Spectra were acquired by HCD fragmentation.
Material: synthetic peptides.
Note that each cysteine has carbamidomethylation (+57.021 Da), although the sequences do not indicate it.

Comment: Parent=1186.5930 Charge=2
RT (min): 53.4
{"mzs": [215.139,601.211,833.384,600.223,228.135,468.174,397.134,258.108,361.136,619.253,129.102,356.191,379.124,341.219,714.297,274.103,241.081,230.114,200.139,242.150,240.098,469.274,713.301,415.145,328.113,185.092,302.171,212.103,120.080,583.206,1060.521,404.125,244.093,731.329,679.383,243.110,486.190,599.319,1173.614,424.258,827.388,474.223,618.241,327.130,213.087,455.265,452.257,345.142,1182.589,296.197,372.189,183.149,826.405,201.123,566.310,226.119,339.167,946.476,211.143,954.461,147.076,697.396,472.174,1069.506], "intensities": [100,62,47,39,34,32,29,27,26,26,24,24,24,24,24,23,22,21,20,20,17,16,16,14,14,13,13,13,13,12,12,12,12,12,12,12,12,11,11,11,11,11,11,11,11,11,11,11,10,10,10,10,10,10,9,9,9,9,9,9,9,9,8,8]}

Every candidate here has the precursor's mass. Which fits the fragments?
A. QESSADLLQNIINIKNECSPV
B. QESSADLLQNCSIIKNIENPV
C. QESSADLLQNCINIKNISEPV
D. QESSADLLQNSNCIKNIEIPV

(A)
Compare the matched b and y ions: 10 for A, 5 for B, 5 for C and 5 for D.

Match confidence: very strong
Ions assigned: 185.092 is int. SP, 200.139 is int. NI-CO, 215.139 is y2+, 228.135 is int. NI, 230.114 is a2+, 240.098 is b2-H2O+, 241.081 is b2-NH3+, 242.150 is int. LQ, 243.110 is int. QN, 244.093 is int. NE, 258.108 is b2+, 274.103 is int. SAD, 302.171 is y3+, 327.130 is b3-H2O+, 328.113 is b3-NH3+, 341.219 is int. NII, 345.142 is b3+, 361.136 is int. SSAD, 372.189 is int. KNE, 404.125 is int. NEC, 415.145 is b4-NH3+, 455.265 is int. NIIN, 486.190 is b5-NH3+, 600.223 is b6-H2O+, 601.211 is b6-NH3+, 618.241 is b6+, 713.301 is b7-H2O+, 714.297 is b7-NH3+, 731.329 is b7+, 826.405 is b8-H2O+, 827.388 is b8-NH3+, 833.384 is y7+, 946.476 is y8+, 954.461 is b9-H2O+, 1060.521 is y9+, 1069.506 is b10-NH3+, 1173.614 is y10+, 1182.589 is b11-NH3+